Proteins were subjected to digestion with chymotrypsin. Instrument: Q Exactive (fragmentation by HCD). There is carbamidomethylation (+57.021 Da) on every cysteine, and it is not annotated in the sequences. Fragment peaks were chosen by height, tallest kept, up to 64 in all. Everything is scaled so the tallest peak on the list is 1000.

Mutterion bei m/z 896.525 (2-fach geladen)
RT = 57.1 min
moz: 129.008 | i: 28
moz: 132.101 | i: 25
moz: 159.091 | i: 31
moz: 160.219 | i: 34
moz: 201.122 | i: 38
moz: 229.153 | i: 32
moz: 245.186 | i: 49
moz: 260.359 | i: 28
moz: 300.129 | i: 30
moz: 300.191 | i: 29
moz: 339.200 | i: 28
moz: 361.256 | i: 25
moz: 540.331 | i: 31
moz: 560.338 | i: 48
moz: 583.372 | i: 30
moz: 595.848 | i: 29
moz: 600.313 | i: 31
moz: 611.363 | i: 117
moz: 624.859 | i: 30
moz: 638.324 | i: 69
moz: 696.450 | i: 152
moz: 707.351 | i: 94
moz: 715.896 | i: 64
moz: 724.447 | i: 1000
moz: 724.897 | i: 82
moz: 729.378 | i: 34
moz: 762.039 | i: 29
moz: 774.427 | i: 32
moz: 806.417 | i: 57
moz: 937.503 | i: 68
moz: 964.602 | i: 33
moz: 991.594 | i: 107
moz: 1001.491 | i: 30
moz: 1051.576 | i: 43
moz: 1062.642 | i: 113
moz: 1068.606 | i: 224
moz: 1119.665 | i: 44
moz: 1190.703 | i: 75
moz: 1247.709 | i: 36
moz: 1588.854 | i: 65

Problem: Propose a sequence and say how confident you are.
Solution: AAAGRIAIPGLAGAGNSVLL
Estimated confidence: firm, 99%

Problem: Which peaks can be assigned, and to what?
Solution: y1 132.10; y2 245.19; y12 1068.61; b6 540.33; b7 611.36; b8 724.45; b11 991.59; b12 1062.64; b13 1119.67; b13(2+) 560.34; b14 1190.70; b14(2+) 595.85; b15 1247.71; b17(2+) 724.90; b18(2+) 774.43; y12-NH3 1051.58; b17-H2O(2+) 715.90; a8 696.45; int. GAGN 300.13; int. SVL 300.19; int. AIPG 339.20

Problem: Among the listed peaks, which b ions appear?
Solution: b6, b7, b8, b11, b12, b13, b14, b15, b17 and b18.

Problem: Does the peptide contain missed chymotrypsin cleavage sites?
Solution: Total missed: 2 (after L11 and L19).